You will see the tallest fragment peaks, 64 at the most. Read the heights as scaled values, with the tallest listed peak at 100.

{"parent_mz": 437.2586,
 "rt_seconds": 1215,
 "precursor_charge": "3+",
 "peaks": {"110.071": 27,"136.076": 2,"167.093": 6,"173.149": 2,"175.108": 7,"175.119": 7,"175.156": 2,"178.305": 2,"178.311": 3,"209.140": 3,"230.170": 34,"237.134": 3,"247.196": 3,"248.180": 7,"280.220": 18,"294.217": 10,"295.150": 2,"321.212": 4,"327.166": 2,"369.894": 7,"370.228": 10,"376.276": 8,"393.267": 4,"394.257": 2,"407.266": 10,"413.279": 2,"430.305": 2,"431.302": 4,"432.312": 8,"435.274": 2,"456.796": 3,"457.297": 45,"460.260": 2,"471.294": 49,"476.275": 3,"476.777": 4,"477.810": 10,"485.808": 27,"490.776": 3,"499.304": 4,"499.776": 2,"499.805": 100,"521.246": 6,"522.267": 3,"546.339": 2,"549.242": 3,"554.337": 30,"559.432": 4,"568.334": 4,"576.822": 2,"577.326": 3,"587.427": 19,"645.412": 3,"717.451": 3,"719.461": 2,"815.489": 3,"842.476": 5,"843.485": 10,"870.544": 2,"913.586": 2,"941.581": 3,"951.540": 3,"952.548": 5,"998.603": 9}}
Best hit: (tmt)-K(tmt)PEGAGHVG
Estimated probability: 95%
Modifications: a TMT 6/10/11-plex tag on the N-terminus and a TMT 6/10/11-plex tag on K1
Molecular formula: C52[13C]8H98N14[15N]2O16
Calculated mass: 1308.7556 Da
Bond coverage: 6 of 8
Stretches of unproven order: P2-E3, V8-G9
Explained peaks: 110.071 -> immonium H, 175.108 -> y2, 209.140 -> int HV-28, 230.170 -> cleaved tag, 237.134 -> int HV, 294.217 -> b1^2, 407.266 -> b3^2, 471.294 -> b5^2, 499.805 -> b6^2, 549.242 -> int PEGAGH, 559.432 -> a1, 568.334 -> b7^2, 587.427 -> b1, 870.544 -> b4, 913.586 -> a5, 941.581 -> b5, 998.603 -> b6

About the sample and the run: Organism: Mus musculus. Experimental condition: material: jejunal tissue. Digest: trypsin. Fragment spectra were generated by HCD and measured on Orbitrap Fusion Lumos.